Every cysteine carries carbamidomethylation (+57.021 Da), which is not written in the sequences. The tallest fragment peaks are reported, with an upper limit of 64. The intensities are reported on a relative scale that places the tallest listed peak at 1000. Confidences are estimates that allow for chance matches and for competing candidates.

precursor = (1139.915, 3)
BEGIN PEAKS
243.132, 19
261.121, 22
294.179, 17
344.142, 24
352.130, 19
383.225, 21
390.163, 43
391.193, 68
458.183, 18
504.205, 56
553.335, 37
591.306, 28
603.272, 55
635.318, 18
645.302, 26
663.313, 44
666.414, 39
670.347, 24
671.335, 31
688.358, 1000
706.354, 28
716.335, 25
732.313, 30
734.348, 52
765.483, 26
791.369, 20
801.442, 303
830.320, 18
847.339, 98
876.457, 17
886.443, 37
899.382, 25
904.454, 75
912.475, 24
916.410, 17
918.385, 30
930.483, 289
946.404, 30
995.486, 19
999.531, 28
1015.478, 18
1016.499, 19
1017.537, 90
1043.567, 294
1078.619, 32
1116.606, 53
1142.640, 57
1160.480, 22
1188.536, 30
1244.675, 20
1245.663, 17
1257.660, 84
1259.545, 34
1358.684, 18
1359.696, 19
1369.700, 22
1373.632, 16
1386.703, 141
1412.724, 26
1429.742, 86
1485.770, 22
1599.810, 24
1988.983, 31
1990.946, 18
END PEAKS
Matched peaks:
mz,ion
391.193,y3 +SER
591.306,y5 +SL
688.358,y6 +P
801.442,y7 +I
930.483,y8 +E
1043.567,y9 +L
1142.640,y10 +V
1257.660,y11 +D
1386.703,y12 +E
1485.770,y13 +V
352.130,b3 +GMY
663.313,b6 +PTL
734.348,b7 +A
791.369,b8 +G
904.454,b9 +L
1017.537,b10 +I
1116.606,b11 +V
1429.742,b14 +QNA
670.347,y6-18
671.335,y6-17
912.475,y8-18
645.302,b6-18
716.335,b7-18
886.443,b9-18
999.531,b10-18
1412.724,b14-17
635.318,a6
706.354,a7
876.457,a9
243.132,internal-LE
261.121,internal-YP
344.142,internal-VED
383.225,internal-PTLA
553.335,internal-PTLAGL
Potential peptides:
* GMYPTLAGLIVQNAPYDKVEDVLEIPSLSER - good, 90%
Modified residues: none; Matched intensity: 78%; Bond coverage: 18 of 30; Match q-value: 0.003; Order taken from the database: G1-Y3, P4-L6, Q12-A14, P15-K18, S27-L28, S29-R31

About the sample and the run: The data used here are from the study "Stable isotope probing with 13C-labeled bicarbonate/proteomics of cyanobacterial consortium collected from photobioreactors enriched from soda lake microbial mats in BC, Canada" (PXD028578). The sample was sourced from Phormidium sp. OSCR. Experimental condition: material: cell pellet; treatment: 13C-bicarbonate (2% 13C); setting: stirred photobioreactor, 16:8 h light:dark. Protein cleavage by trypsin. The mass spectrometer used was Q Exactive, with HCD as the fragmentation method.